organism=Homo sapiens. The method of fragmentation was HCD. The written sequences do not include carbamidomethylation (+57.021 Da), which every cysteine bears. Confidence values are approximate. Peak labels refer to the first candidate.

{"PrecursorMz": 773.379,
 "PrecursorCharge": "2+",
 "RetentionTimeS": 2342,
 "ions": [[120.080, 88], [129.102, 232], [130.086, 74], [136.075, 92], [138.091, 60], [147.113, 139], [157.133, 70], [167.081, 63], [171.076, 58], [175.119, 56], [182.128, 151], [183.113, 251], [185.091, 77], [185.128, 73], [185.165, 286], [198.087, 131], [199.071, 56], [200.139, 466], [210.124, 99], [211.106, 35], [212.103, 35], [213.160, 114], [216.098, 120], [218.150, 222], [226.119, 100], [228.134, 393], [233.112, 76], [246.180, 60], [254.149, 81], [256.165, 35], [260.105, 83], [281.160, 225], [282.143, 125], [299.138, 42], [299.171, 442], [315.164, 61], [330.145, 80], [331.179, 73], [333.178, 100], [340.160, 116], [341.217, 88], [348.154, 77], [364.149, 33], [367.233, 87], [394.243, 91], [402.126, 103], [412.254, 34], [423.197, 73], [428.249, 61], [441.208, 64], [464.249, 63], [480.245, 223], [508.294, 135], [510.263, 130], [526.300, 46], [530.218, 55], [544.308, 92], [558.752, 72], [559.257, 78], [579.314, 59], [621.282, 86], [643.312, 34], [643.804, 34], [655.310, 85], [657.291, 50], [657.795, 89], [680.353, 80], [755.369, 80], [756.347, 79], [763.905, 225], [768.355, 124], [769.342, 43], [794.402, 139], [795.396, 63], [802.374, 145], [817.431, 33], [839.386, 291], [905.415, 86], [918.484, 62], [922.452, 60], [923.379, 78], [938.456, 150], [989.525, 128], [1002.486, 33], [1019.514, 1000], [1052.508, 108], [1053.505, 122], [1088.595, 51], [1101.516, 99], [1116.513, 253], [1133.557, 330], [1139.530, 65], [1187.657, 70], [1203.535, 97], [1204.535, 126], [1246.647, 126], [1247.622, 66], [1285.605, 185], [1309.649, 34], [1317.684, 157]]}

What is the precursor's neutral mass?
Neutral mass = 2 × (m/z − 1.00728) = 1544.743 Da.

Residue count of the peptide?
It contains 14 residues.

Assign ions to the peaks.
{"147.113": "y1", "218.150": "y2", "333.178": "y3", "480.245": "y4", "579.314": "y5", "680.353": "y6", "794.402": "y7", "922.452": "y8", "1019.514": "y9", "510.263": "y9^2+", "1133.557": "y10", "211.106": "b2", "282.143": "b3", "129.102": "y1-H2O", "130.086": "y1-NH3", "200.139": "y2-H2O", "315.164": "y3-H2O", "1002.486": "y9-NH3", "183.113": "a2", "254.149": "a3", "340.160": "int. NPQ", "441.208": "int. PQNT", "120.080": "imm F"}

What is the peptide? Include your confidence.
[Gln->pyro-Glu]-QVAMNPQNTVFDAK, probable

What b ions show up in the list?
b2 and b3.